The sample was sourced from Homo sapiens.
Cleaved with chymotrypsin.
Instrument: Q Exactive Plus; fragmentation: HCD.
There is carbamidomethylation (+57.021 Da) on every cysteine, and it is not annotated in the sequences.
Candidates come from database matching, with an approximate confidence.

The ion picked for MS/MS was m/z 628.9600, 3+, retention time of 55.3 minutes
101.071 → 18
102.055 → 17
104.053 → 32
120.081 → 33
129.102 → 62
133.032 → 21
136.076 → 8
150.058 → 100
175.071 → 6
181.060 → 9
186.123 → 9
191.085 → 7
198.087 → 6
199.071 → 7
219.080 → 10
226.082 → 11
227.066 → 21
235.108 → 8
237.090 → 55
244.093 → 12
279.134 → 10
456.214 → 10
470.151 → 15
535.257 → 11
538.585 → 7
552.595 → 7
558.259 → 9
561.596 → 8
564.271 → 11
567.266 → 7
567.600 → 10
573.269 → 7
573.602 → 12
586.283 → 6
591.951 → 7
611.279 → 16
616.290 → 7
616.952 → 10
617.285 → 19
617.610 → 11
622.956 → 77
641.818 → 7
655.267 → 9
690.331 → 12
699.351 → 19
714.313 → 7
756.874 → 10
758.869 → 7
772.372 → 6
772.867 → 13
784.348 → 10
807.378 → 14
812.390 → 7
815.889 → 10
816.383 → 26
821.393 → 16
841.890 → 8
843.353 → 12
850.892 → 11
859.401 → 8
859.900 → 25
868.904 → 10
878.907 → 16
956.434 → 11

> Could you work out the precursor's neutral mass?
1883.858 Da, from (m/z − 1.00728) × 3.

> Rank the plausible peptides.
  QDEDGKKQLEKDFSSM [firm, 99%]

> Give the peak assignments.
101.071 [a1], 102.055 [imm(E)], 104.053 [imm(M)], 120.081 [imm(F)], 150.058 [y1], 175.071 [internal-SS], 186.123 [internal-GK], 219.080 [y2-H2O], 226.082 [b2-H2O], 227.066 [b2-NH3], 235.108 [internal-FS], 237.090 [y2], 244.093 [b2], 456.214 [b8-H2O++], 470.151 [b4-H2O], 586.283 [b10++], 622.956 [precursor-H2O+++], 641.818 [b11-NH3++], 655.267 [b6-H2O], 714.313 [y6], 756.874 [y13++], 772.372 [b13-H2O++], 772.867 [b13-NH3++], 784.348 [b7-NH3], 812.390 [y14-H2O++], 815.889 [b14-H2O++], 816.383 [b14-NH3++], 821.393 [y14++], 843.353 [y7], 859.401 [b15-H2O++], 859.900 [b15-NH3++], 878.907 [y15++], 956.434 [y8]

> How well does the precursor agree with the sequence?
The theoretical m/z is 628.9596, which gives an error of +0.6 ppm.

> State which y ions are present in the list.
y1, y2, y6, y7, y8, y13, y14 and y15.

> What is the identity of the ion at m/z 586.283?
That peak, m/z 586.283, is b10++: the first 10 residues (QDEDGKKQLE), charge 2+.

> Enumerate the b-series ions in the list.
b2 and b10.